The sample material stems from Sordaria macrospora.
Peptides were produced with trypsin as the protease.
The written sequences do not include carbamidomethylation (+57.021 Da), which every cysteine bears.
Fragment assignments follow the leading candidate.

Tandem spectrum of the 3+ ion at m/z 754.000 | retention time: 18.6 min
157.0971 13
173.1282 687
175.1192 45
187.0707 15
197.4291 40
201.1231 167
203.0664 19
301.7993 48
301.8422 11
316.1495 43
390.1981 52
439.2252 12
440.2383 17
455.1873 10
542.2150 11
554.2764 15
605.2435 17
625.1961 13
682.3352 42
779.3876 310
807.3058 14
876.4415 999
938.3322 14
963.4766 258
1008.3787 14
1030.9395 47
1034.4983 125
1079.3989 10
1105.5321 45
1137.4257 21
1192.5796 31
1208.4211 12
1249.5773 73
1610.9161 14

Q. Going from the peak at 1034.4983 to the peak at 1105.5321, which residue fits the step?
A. The gap is 71.0338, which matches alanine (A), residue mass 71.0371.

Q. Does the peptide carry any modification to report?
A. Negative.

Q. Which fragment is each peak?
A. 175.1192: y_1 +R; 440.2383: y_4 +AGH; 554.2764: y_5 +N; 682.3352: y_7 +GA; 779.3876: y_8 +P; 390.1981: y_8^2; 876.4415: y_9 +P; 963.4766: y_10 +S; 1034.4983: y_11 +A; 1105.5321: y_12 +A; 1192.5796: y_13 +S; 201.1231: b_2 +TV; 316.1495: b_3 +D; 605.2435: b_6 +SDS; 807.3058: b_8-18; 1137.4257: b_12-18; 173.1282: a_2; 187.0707: internal-GE; 203.0664: internal-DS

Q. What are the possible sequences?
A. TVDSDSGYGEGSAASPPGANAGHR
Match confidence: 0.99

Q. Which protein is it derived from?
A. Uncharacterized protein (SMACR_04720, A0A8S8ZJJ2), residues 162 to 185.

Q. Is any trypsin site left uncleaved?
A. There are none.

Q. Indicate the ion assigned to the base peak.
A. The signal at m/z 876.4415 is annotated y_9: the last 9 residues (PPGANAGHR), charge 1+.

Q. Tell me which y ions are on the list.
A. y1, y4, y5, y7, y8, y9, y10, y11, y12 and y13.